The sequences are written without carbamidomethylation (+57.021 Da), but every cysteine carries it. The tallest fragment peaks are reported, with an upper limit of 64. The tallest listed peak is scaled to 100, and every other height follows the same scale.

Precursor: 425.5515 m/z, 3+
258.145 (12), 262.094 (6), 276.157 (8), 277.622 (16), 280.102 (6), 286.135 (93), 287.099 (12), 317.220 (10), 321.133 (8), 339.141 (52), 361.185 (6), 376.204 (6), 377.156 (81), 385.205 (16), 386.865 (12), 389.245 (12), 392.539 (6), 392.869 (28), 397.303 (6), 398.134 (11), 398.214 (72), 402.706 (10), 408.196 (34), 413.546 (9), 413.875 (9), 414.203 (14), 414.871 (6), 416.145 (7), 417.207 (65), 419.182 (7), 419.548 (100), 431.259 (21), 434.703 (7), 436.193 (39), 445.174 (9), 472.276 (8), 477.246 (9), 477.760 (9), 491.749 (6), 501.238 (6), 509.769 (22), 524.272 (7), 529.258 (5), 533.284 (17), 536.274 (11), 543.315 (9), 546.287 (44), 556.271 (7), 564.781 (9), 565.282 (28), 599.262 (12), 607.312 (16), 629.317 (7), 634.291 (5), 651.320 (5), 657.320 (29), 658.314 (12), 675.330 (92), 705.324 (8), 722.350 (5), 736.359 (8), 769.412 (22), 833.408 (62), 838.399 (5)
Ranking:
* QQGKPEAM[Oxidation]LEK, firm, 99%
Modifications: oxidation on M8 | Elemental formula: C53H91N15O19S | Error: -0.8 ppm | Intensity explained: 36% | Backbone bonds with an ion: 8 of 10 | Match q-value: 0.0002
Assigned peaks: {"276.157": "y2+", "389.245": "y3+", "536.274": "y4+", "607.312": "y5+", "736.359": "y6+", "833.408": "y7+", "417.207": "y7++", "509.769": "y9++", "564.781": "b10++", "258.145": "y2-H2O+", "472.276": "y4-CH4SO+", "543.315": "y5-CH4SO+", "769.412": "y7-CH4SO+", "408.196": "y7-H2O++", "565.282": "y10-NH3++", "651.320": "b6-NH3+", "722.350": "b7-NH3+", "361.185": "b7-H2O++", "434.703": "b8-H2O++", "491.749": "b9-NH3++", "556.271": "b10-NH3++", "419.548": "prec-H2O+++"}

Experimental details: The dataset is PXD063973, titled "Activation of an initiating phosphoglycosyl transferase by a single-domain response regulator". Source organism: Myxococcus xanthus DK 1622. Recorded for this sample: strain: DK1622 background; material: cells. The peptides come from proteins digested with trypsin. The spectra come from Orbitrap Exploris 480, and fragmentation was by HCD.